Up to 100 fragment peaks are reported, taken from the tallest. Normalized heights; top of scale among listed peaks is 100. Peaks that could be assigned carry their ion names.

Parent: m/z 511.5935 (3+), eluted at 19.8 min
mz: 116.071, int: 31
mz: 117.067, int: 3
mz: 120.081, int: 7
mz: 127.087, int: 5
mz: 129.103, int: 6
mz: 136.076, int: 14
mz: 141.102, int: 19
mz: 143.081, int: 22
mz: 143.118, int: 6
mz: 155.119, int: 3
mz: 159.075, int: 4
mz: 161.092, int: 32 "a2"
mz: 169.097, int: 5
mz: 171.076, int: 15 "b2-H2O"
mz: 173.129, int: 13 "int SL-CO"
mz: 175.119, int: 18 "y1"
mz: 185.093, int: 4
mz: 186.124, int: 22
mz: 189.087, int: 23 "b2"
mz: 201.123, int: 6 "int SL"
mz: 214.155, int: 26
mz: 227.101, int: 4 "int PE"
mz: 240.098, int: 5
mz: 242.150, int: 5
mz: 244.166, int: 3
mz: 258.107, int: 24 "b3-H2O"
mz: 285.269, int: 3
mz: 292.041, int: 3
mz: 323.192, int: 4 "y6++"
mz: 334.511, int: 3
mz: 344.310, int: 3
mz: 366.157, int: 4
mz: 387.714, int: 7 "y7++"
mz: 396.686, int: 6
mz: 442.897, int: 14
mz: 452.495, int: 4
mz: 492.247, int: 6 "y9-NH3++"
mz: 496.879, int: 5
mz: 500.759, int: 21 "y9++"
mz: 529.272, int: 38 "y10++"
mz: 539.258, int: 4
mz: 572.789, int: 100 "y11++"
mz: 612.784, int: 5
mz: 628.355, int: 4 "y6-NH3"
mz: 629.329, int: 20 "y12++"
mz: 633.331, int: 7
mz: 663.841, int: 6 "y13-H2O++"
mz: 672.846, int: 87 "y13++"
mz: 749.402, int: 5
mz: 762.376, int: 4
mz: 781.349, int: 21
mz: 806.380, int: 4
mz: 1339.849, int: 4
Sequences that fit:
  STSLSGPEEAGSVRR (very high)
Modified residues: none
Matched intensity: 60%
Bond coverage: 8 of 14
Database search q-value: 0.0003
Neutral mass: 1531.759 Da
Stretches of unproven order: S1-T2, P7-E8, A10-R14

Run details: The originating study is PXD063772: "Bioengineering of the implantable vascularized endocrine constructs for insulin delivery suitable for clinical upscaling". The sample was prepared from Homo sapiens. Proteins were cut into peptides with trypsin. The instrument in this experiment was Q Exactive.